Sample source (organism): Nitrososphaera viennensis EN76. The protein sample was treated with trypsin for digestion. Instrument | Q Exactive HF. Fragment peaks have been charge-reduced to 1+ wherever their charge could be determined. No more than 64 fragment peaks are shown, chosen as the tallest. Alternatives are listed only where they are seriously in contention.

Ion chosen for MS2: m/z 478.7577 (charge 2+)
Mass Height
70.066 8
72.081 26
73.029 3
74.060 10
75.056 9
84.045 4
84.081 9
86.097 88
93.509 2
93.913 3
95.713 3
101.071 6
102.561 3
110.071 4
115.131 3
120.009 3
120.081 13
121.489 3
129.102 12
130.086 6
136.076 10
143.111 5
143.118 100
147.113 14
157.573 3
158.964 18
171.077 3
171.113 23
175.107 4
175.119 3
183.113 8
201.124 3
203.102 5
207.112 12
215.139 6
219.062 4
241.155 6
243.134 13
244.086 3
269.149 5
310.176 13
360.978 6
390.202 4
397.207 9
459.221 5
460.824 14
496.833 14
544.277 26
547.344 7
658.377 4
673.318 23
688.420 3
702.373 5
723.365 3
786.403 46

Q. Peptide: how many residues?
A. Peptide length = 8 residues.

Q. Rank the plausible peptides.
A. GILEFSYK
Estimated probability: 99%

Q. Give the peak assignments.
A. E-H2O immonium = 84.05; K-NH3 immonium = 84.08; L/I immonium = 86.10; F immonium = 120.08; y1-H2O = 129.10; y1-NH3 = 130.09; Y immonium = 136.08; a2 = 143.12; y1 = 147.11; b2 = 171.11; int. LE-CO = 215.14; int. LE = 243.13; y2 = 310.18; int. LEF = 390.20; y3 = 397.21; y4 = 544.28; y5 = 673.32; y6 = 786.40

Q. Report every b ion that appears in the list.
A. b2.

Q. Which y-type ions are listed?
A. y1, y2, y3, y4, y5 and y6.

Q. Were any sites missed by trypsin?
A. Missed cleavages: none.

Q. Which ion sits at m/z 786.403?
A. m/z: 786.403 | Ion: y6 | Description: the last 6 residues (LEFSYK), charge 1+